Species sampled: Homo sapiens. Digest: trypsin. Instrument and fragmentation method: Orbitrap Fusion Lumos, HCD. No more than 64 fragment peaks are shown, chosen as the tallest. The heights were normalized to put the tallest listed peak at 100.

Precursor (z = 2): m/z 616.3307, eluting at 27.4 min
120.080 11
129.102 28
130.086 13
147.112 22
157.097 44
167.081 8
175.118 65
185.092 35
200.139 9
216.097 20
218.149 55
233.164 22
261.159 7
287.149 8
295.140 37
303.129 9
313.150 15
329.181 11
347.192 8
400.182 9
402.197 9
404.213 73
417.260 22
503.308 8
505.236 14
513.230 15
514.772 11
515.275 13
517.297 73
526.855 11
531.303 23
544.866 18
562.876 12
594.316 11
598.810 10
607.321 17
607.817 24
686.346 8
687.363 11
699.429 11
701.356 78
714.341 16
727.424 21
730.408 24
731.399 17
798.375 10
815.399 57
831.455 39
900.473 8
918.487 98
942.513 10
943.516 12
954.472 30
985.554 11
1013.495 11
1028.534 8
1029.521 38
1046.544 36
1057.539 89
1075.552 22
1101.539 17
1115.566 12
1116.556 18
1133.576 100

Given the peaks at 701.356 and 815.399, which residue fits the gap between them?
The gap amounts to 114.043; the matching residue is asparagine (N) at residue mass 114.043.

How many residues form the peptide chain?
10 residues.

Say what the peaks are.
175.12 (y1) | 505.24 (y4) | 701.36 (y6) | 815.40 (y7) | 261.16 (b2) | 417.26 (b3) | 531.30 (b4) | 727.42 (b6) | 942.51 (b8) | 1057.54 (b9) | 798.38 (y7-NH3) | 954.47 (y8-NH3) | 1101.54 (y9-NH3) | 233.16 (a2) | 503.31 (a4) | 699.43 (a6) | 607.32 (prec-H2O²⁺) | 607.82 (prec-NH3²⁺) | 515.28 (int(FRNP)) | 120.08 (immonium F) | 943.52 (b8 M+1)

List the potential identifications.
  LFRNPVTNDR	99%